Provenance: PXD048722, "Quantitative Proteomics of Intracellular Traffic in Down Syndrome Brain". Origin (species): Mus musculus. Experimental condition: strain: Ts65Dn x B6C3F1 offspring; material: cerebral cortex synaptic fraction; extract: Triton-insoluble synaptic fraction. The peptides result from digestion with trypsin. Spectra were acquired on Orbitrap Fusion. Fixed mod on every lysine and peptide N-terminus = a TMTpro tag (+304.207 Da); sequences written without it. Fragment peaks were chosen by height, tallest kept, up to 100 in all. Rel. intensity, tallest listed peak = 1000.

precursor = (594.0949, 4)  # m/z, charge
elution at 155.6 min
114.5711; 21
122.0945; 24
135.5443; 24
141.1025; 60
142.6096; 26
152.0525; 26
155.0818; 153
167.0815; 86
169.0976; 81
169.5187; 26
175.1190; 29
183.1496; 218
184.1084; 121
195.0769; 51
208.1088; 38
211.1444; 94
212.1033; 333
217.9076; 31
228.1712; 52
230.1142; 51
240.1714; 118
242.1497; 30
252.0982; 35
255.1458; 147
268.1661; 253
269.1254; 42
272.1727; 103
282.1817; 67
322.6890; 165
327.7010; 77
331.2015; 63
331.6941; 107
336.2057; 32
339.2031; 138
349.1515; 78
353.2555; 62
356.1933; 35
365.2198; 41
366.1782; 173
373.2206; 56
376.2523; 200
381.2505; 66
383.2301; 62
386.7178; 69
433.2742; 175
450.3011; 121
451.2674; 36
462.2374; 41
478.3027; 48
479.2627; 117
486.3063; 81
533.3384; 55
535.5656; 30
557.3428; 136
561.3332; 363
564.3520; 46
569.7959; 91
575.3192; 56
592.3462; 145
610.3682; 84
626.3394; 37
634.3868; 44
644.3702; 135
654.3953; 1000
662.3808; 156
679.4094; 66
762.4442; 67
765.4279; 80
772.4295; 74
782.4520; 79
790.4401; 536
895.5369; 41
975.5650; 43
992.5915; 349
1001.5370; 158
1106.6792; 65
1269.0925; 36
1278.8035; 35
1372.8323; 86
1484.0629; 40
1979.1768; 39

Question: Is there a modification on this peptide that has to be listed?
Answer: None to report.

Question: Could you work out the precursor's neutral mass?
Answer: 2372.350 Da, the result of (m/z minus 1.00728) times 4.

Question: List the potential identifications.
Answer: AGQTQPNPGILPIQPALTPR - secure

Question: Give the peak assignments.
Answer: y1+ at 175.12, y2+ at 272.17, y3+ at 373.22, y4+ at 486.31, y5+ at 557.34, y6+ at 654.40, y6++ at 327.70, y7+ at 782.45, y8+ at 895.54, y9+ at 992.59, y13+ at 1372.83, b1+ at 376.25, b2+ at 433.27, b3+ at 561.33, b4+ at 662.38, b5+ at 790.44, b7+ at 1001.54, y2-NH3+ at 255.15, y3-NH3+ at 356.19, y7-NH3+ at 765.43, y9-NH3+ at 975.57, b4-H2O+ at 644.37, b5-H2O+ at 772.43, a3+ at 533.34, a4+ at 634.39, a5+ at 762.44, int(PA-CO) at 141.10, int(PG) at 155.08, int(PA) at 169.10, int(LP-CO) at 183.15, int(PN-CO) at 184.11, int(LP) at 211.14, int(PN) at 212.10, int(QT) at 230.11, int(IQ) at 242.15, int(PGI) at 268.17, int(NPG) at 269.13, int(PAL) at 282.18, int(PIQ) at 339.20, int(PNPG) at 366.18, int(PGIL) at 381.25, int(PALT) at 383.23, int(PGILP) at 478.30, int(PNPGI) at 479.26, int(PNPGIL) at 592.35

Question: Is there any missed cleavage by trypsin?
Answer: Zero.